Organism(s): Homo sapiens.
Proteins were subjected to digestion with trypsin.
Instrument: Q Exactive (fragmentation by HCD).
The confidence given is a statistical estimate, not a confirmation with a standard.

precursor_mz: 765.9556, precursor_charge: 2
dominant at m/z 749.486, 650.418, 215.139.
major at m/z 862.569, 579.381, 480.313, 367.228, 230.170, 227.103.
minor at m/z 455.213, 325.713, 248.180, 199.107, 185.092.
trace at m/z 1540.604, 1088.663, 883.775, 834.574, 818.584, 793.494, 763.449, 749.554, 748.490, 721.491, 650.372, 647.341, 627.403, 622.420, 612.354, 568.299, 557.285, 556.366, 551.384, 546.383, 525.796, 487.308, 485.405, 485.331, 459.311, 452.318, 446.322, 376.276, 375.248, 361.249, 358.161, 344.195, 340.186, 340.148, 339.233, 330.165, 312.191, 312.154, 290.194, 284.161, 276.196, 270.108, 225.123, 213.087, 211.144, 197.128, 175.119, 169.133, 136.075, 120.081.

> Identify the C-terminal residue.
That is valine (V).

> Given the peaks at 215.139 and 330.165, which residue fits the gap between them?
The observed gap, 115.026, agrees with the residue mass of aspartate (D), 115.027.

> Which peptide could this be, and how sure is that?
(tmt)-HIVAVLPEIDPV 0.99

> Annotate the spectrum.
y2 at 215.14, y3 at 330.17, b1 at 367.23, b2 at 480.31, b3 at 579.38, b4 at 650.42, b5 at 749.49, b6 at 862.57, b8 at 1088.66, y2-H2O at 197.13, y3-H2O at 312.15, a1 at 339.23, a2 at 452.32, a3 at 551.38, a4 at 622.42, a5 at 721.49, a6 at 834.57, internal DP-CO at 185.09, internal PE-CO at 199.11, internal LP at 211.14, internal DP at 213.09, internal PE at 227.10, internal EID-H2O at 340.15, internal LPE at 340.19, internal EID at 358.16, internal PEID at 455.21, intact tag at 230.17

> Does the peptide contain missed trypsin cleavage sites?
It has none.

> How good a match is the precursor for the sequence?
Computed m/z 765.9583, giving -3.5 ppm error.

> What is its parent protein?
N-acetyl-D-glucosamine kinase (NAGK, Q9UJ70), residues 245 to 256.

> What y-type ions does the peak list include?
y2 and y3.